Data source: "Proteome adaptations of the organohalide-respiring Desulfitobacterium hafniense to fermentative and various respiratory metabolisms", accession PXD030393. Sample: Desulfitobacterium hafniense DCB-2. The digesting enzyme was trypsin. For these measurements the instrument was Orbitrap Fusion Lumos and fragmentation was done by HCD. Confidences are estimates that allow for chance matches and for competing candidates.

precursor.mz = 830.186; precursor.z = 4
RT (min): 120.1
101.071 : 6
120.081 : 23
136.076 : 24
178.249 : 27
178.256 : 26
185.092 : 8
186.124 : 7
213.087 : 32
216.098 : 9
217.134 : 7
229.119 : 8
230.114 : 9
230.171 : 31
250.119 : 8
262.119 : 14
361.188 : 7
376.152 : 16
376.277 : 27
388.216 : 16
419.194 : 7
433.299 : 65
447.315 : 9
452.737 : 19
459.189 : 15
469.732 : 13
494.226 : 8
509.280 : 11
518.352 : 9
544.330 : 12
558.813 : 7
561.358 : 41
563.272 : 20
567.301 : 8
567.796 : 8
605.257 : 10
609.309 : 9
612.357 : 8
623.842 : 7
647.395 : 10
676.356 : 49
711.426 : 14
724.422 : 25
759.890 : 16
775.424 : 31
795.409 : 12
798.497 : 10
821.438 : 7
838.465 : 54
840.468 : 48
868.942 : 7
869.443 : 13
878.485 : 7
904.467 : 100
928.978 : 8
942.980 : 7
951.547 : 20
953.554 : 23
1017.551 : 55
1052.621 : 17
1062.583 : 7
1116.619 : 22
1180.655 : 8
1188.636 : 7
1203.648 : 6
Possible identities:
1. [+229.1629]-M[+15.9949]GEIVELVSQFNVAPDYTQINYQGK[+229.1629] (0.99)
PTMs: a TMT 6/10/11-plex tag on the N-terminus, oxidation on M1 and a TMT 6/10/11-plex tag on K25; Calculated monoisotopic mass: 3316.7055 Da; Explained intensity: 73%; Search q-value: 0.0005; Protein match: Uncharacterized protein (Dhaf_0992, B8FYG5); Species: Desulfitobacterium hafniense; Precursor neutral mass: 3316.715 Da
Marked peaks:
101.071 : 6 imm Q
120.081 : 23 imm F
136.076 : 24 imm Y
178.249 : 27 n/a
178.256 : 26 n/a
185.092 : 8 PD-CO internal
186.124 : 7 n/a
213.087 : 32 PD internal
216.098 : 9 SQ internal
217.134 : 7 n/a
229.119 : 8 VE internal
230.114 : 9 TQ internal
230.171 : 31 intact tag
250.119 : 8 n/a
262.119 : 14 FN internal
361.188 : 7 FNV internal
376.152 : 16 PDY internal
376.277 : 27 y1+
388.216 : 16 n/a
419.194 : 7 n/a
433.299 : 65 y2+
447.315 : 9 n/a
452.737 : 19 n/a
459.189 : 15 n/a
469.732 : 13 n/a
494.226 : 8 n/a
509.280 : 11 n/a
518.352 : 9 n/a
544.330 : 12 y3-NH3+
558.813 : 7 n/a
561.358 : 41 y3+
563.272 : 20 b3+
567.301 : 8 n/a
567.796 : 8 n/a
605.257 : 10 PDYTQ internal
609.309 : 9 n/a
612.357 : 8 b4-CH4SO+
623.842 : 7 n/a
647.395 : 10 n/a
676.356 : 49 b4+
711.426 : 14 b5-CH4SO+
724.422 : 25 y4+
759.890 : 16 n/a
775.424 : 31 b5+
795.409 : 12 n/a
798.497 : 10 n/a
821.438 : 7 y5-NH3+
838.465 : 54 y5+
840.468 : 48 b6-CH4SO+
868.942 : 7 n/a
869.443 : 13 n/a
878.485 : 7 n/a
904.467 : 100 b6+
928.978 : 8 n/a
942.980 : 7 n/a
951.547 : 20 y6+
953.554 : 23 b7-CH4SO+
1017.551 : 55 b7+
1052.621 : 17 b8-CH4SO+
1062.583 : 7 y7-NH3+
1116.619 : 22 b8+
1180.655 : 8 y8+
1188.636 : 7 n/a
1203.648 : 6 b9+